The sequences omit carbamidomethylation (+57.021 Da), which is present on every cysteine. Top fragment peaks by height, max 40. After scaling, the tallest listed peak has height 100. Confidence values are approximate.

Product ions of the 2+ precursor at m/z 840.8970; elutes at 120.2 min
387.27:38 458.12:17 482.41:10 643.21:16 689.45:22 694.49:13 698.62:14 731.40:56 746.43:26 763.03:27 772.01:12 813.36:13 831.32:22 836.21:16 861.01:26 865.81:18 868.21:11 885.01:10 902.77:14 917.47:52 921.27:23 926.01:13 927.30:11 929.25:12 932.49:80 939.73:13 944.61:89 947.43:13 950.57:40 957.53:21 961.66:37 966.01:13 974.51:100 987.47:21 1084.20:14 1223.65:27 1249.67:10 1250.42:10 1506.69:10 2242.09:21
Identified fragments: [(387.27, "y3+ +PDR"), (458.12, "y4+ +A"), (731.40, "y7+ +SGE"), (917.47, "y8+ +W"), (974.51, "y9+ +G"), (1249.67, "y12+ +GAF"), (763.03, "y15++ +GAF"), (950.57, "b10+"), (1223.65, "b13+ +SGE"), (1506.69, "b16+ +APD"), (957.53, "y9-NH3+"), (689.45, "b8-H2O+"), (746.43, "b9-H2O+"), (932.49, "b10-H2O+")]
Top candidate: VGGAFGAFGWSGEAPDR - 99%
PTMs: none | Calculated mass: 1679.7692 Da | Intensity explained: 52% | Cleavages seen: 8 of 16 | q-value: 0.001 | Protein match: Flavodoxin domain-containing protein (dnm_085590, A0A975BVG1) | Residues: 84-100

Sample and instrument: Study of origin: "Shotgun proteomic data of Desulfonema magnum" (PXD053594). The specimen is from Desulfonema magnum str. Montpellier. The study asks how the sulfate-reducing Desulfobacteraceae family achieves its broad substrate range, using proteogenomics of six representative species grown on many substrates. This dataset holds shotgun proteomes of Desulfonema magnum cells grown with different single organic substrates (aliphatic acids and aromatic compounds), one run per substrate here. The proteins were cleaved with trypsin. Data were collected on Bruker Daltonics amaZon series. Fragment m/z values are accurate only to about 0.5.